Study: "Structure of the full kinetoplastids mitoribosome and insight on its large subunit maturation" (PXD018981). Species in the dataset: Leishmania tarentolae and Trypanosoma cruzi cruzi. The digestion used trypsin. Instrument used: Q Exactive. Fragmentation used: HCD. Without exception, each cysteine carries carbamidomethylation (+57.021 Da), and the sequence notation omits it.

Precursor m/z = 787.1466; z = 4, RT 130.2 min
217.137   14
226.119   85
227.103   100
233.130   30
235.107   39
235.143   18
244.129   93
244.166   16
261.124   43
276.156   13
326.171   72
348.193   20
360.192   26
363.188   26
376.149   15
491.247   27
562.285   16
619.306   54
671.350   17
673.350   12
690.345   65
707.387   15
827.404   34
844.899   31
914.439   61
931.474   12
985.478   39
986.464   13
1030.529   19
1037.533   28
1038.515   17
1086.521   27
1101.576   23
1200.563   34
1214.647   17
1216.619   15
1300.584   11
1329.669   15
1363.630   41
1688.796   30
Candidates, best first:
1. KDPYVSFLSHVALPEVYNTASHAGAGASEK (0.99)
Mods: none
Chemical formula: C141H213N37O45
Monoisotopic mass: 3144.5516 Da
Error: +1.8 ppm
Share of listed intensity explained: 83%
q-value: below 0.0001
Source protein: Mitochondrial RNA binding complex 1 subunit (LtaPh_3327400, A0A640KWS6)
Location: 713-742
Species: Leishmania tarentolae
Measured neutral mass: 3144.557 Da
Order taken from the database: K1-D2, P3-S6, F7-S9, H10-L13, P14-V16, H22-A23, G26-A27, E29-K30
Assignments: 226.119 (b2-H2O), 227.103 (b2-NH3), 233.130 (int(PY-CO)), 235.107 (int(SF)), 244.129 (b2), 261.124 (int(PY)), 276.156 (y2), 326.171 (int(PEV)), 348.193 (int(SFL)), 360.192 (int(PYV)), 363.188 (y3), 376.149 (int(DPY)), 491.247 (y5), 562.285 (y6), 619.306 (y7), 690.345 (b6), 827.404 (y9), 844.899 (y17++), 914.439 (y10), 985.478 (y11), 1030.529 (b18++), 1037.533 (b9), 1086.521 (y12), 1200.563 (y13), 1363.630 (y14), 1688.796 (y17)